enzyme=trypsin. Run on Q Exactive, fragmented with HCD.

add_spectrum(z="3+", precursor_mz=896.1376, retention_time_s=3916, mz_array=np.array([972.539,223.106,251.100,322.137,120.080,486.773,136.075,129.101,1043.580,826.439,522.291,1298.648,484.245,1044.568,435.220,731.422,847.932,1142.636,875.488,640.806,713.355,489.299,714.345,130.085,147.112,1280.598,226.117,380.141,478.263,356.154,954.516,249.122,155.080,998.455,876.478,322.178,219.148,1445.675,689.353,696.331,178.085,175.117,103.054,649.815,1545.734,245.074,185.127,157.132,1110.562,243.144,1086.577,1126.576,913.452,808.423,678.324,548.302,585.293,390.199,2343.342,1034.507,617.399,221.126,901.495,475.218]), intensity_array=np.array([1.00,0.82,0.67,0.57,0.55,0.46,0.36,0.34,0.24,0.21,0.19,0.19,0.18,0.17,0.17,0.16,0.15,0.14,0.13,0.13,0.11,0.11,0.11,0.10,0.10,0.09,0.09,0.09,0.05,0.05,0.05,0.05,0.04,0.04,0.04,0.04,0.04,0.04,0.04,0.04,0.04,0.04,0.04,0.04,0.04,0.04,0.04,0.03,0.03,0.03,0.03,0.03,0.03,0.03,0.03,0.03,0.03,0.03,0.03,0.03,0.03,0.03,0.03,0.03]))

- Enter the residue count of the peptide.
  It contains 24 residues.

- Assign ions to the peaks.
  147.112 (y1 +K); 489.299 (y4 +TQI); 617.399 (y5 +K); 875.488 (y8 +GSN); 972.539 (y9 +P); 486.773 (y9^2+); 1043.580 (y10 +A); 522.291 (y10^2+); 1142.636 (y11 +V); 251.100 (b2 +SY); 322.137 (b3 +A); 435.220 (b4 +L); 548.302 (b5 +L); 1034.507 (b9); 649.815 (b11^2+ +YT); 1445.675 (b12 +F); 129.101 (y1-H2O); 130.085 (y1-NH3); 478.263 (y9-NH3^2+); 1280.598 (b11-H2O); 640.806 (b11-H2O^2+); 714.345 (b12-H2O^2+); 223.106 (a2); 155.080 (internal PG); 157.132 (internal AL-CO); 185.127 (internal AL); 221.126 (internal TF-CO); 226.117 (internal APG); 243.144 (internal NK); 245.074 (internal DE); 249.122 (internal TF); 356.154 (internal PGSN); 484.245 (internal PGSNK); 585.293 (internal PGSNKT); 120.080 (imm. F); 136.075 (imm. Y)

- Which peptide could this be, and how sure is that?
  {"SYALLDENKYTFVVAPGSNKTQIK": "almost certain, 99%"}

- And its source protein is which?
  Large ribosomal subunit protein uL23 (rplW, Q9L0D8), residues 59 to 82.